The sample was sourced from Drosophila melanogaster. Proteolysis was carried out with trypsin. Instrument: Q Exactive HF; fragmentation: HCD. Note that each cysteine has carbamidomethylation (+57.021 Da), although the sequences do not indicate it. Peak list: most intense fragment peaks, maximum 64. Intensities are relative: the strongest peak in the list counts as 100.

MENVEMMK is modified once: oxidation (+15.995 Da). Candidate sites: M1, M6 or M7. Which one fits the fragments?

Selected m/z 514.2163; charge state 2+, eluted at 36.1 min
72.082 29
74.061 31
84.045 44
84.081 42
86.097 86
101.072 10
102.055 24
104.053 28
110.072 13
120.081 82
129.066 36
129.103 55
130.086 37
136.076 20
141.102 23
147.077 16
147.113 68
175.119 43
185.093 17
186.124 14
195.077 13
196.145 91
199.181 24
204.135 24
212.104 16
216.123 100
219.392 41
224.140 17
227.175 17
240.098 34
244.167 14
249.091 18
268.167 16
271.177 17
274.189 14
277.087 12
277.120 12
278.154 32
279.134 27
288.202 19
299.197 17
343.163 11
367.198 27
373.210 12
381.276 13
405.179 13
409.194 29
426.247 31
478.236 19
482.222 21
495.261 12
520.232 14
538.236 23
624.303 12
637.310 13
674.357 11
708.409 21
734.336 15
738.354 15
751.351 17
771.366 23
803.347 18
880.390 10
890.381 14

The position is M1, as in M[Oxidation]ENVEMMK. The observation of y3 at 409.194, y4 at 538.236 and y6 at 751.351 is consistent with M1 and inconsistent with M6. The site that agrees with y2 at 278.154, y3 at 409.194 and y4 at 538.236 is M1 and not M7.

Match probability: 99%
Ions assigned: 72.082 imm(V); 84.045 imm(E-H2O); 84.081 imm(K-NH3); 102.055 imm(E); 104.053 imm(M); 129.103 y1-H2O; 130.086 y1-NH3; 147.113 y1; 249.091 a2; 277.087 b2; 278.154 y2; 409.194 y3; 520.232 y4-H2O; 538.236 y4; 637.310 y5; 751.351 y6; 880.390 y7
Probable co-eluting peptide: EQFEQYGK (2+, m/z 514.74): 204.135 y2; 367.198 y3; 405.179 b3; 624.303 y5; 771.366 y6